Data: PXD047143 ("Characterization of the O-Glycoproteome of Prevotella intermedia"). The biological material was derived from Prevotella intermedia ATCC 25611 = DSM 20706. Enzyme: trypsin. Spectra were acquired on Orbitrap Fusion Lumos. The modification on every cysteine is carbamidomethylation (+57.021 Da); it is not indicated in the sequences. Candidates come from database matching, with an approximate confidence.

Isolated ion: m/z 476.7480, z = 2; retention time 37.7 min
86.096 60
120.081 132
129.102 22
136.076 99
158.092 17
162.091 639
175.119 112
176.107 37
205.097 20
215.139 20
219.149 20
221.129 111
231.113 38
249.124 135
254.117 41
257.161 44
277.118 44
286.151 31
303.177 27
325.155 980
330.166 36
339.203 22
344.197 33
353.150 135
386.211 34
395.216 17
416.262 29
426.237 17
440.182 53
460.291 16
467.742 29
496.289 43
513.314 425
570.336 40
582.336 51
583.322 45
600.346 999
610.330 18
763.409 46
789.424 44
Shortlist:
* (+26.02)-YYSPLQR (60%)
* anything else (40%)
Identified fragments: 86.096 -> Imm-L/I, 136.076 -> Imm-Y, 158.092 -> y(1)-NH3+, 162.091 -> a(1)+, 175.119 -> y(1)+, 257.161 -> y(4)++, 286.151 -> y(2)-NH3+, 303.177 -> y(2)+, 325.155 -> a(2)+, 339.203 -> int PLQ, 353.150 -> b(2)+, 416.262 -> y(3)+, 426.237 -> int SPLQ, 440.182 -> b(3)+, 467.742 -> prec-H2O++, 496.289 -> y(4)-NH3+, 513.314 -> y(4)+, 582.336 -> y(5)-H2O+, 583.322 -> y(5)-NH3+, 600.346 -> y(5)+, 763.409 -> y(6)+